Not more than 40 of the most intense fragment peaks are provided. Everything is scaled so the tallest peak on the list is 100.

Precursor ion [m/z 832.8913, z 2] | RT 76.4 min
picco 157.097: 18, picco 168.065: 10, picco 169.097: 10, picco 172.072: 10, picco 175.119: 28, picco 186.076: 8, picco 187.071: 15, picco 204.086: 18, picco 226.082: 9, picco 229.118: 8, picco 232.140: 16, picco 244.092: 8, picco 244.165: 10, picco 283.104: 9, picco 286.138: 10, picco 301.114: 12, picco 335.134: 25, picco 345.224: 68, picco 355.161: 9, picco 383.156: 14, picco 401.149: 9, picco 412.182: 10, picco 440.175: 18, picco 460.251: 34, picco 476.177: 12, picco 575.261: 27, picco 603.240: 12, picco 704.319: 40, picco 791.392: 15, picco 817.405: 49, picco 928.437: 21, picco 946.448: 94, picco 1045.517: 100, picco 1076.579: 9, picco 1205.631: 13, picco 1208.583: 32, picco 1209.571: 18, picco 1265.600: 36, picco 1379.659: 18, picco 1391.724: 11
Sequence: VGENGYVEIEDDIGR
Certainty: 0.99
Lower-ranked matches: -
Formula: C70H109N19O28
Cleavages seen: 12 of 14
Organism: Equus caballus
Observed mass: 1663.768 Da
Residues the ladder does not order: V1-G2, E10-D11
Annotation: 157.097 is b2, 172.072 is internal-NG, 175.119 is y1, 187.071 is internal-GE, 226.082 is internal-EN-18, 229.118 is internal-VE, 232.140 is y2, 244.092 is internal-EN, 283.104 is internal-GEN-18, 286.138 is b3, 301.114 is internal-GEN, 335.134 is internal-NGY, 345.224 is y3, 383.156 is b4-17, 440.175 is b5-17, 460.251 is y4, 603.240 is b6-17, 704.319 is y6, 817.405 is y7, 928.437 is y8-18, 946.448 is y8, 1045.517 is y9, 1208.583 is y10, 1265.600 is y11

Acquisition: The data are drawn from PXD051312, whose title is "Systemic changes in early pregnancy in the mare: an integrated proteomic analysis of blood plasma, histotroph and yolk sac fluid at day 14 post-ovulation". Sample: Equus caballus. The enzyme used for digestion was trypsin. Peptides were fragmented with HCD.